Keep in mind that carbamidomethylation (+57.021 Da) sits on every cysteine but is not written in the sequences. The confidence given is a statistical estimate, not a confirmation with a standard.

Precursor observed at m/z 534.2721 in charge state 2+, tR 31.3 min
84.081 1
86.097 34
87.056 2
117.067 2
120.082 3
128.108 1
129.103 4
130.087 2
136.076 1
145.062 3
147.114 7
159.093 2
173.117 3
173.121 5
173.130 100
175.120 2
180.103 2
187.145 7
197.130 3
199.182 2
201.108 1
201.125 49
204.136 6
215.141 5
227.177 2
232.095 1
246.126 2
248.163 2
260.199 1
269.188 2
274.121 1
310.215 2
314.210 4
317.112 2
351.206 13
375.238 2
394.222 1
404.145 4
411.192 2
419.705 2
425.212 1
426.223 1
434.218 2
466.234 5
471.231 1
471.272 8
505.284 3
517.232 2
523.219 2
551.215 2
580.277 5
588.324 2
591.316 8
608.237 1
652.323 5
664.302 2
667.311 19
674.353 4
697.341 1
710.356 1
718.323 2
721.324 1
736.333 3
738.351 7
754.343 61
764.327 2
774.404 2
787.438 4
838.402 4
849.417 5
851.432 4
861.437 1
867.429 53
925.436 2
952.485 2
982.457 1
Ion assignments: 147.114 is y_1; 204.136 is y_2; 351.206 is y_3; 466.234 is y_4; 580.277 is y_5; 667.311 is y_6; 754.343 is y_7; 867.429 is y_8; 434.218 is y_8++; 201.125 is b_2; 314.210 is b_3; 129.103 is y_1-H2O; 130.087 is y_1-NH3; 736.333 is y_7-H2O; 849.417 is y_8-H2O; 425.212 is y_8-H2O++; 173.130 is a_2; 199.182 is LL-CO internal; 227.177 is LL internal; 317.112 is SND internal; 404.145 is SSND internal; 84.081 is imm. K-NH3; 86.097 is imm. L/I; 87.056 is imm. N; 120.082 is imm. F
Proposed sequence: SLLSSNDFGK
P(correct): 0.99
PTMs: none
Monoisotopic mass: 1066.5295 Da
Precursor error: +0.1 ppm
Share of listed intensity explained: 75%
Bonds covered: 8 of 9
Observed mass: 1066.530 Da
Cleavage: one end was not made by the enzyme
Stretches of unproven order: S1-L2

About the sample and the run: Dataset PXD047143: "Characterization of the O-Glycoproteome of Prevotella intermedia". The specimen is from Prevotella intermedia ATCC 25611 = DSM 20706. The sample: strain: ATCC 25611. Protease for the digest: trypsin. For these measurements the instrument was Orbitrap Fusion Lumos.